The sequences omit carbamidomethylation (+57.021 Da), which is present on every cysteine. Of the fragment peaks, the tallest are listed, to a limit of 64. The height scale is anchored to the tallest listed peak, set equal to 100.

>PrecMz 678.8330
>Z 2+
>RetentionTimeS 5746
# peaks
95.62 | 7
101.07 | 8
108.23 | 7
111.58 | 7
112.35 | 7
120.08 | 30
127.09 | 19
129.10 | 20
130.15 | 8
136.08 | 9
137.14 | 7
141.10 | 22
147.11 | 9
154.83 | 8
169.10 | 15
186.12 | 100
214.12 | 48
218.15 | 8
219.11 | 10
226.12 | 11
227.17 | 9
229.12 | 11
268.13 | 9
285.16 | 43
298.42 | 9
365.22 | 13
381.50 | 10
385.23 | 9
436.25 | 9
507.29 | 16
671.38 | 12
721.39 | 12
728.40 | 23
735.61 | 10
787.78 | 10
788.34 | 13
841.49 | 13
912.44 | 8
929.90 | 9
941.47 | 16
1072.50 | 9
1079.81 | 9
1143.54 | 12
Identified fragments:
a2+ 186.12
b2+ 214.12
b3+ 285.16
F immonium 120.08
y1-H2O+ 129.10
y9+ 941.47
y5+ 507.29
y3+ 365.22
y7+ 721.39
y11+ 1143.54
internal AF 219.11
y10+ 1072.50
y4+ 436.25
Y immonium 136.08
y1+ 147.11
b3-NH3+ 268.13
y2+ 218.15
Possible identities:
#1 NVAMGYVDAAFAK: firm
Modifications: none; Intensity explained: 57%; Bonds covered: 9 of 12; Source protein: Aminomethyltransferase (AMT, A0A671YXI7); Protein positions: 378-390; Protein's organism: Sparus aurata; Precursor neutral mass: 1355.651 Da; Order taken from the database: N1-V2, G5-Y6, V7-D8

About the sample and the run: Species of origin: Sparus aurata. Sample conditions: material: liver; trial: overcrowding; time: 54 days. The digesting enzyme was trypsin. Measurements were performed with Q Exactive as the instrument.